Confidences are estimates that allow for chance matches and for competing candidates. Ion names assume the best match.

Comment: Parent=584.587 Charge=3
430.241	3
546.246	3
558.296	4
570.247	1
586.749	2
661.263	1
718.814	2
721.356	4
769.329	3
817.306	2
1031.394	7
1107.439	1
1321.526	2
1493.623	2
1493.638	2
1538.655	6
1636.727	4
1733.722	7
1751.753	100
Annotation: y4+ (430.24) | y15+++ (546.25) | y5+ (558.30) | y11++ (586.75) | y13++ (718.81) | y6+ (721.36) | y14++ (769.33) | b10+ (1031.39) | y15+ (1636.73) | precursor+ (1751.75)
Call: DVTTYAAGVDYQASPR with a calcium ion in place of two protons (+37.947 Da) (unlocalised) (prob. 40%); else anything else (prob. 60%)
Neutral mass: 1750.739 Da

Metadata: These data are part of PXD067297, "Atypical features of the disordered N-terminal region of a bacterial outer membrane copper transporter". The sample under study is from Caulobacter vibrioides NA1000. Periplasmic/OM extraction with Zwittergent, FASP digestion with trypsin or trypsin/Glu-C, nanoElute C18 column, timsTOF Pro PASEF, Mascot search. Sample details: strain: NA1000; medium: PYE. The protease here was trypsin. Acquired on timsTOF Pro.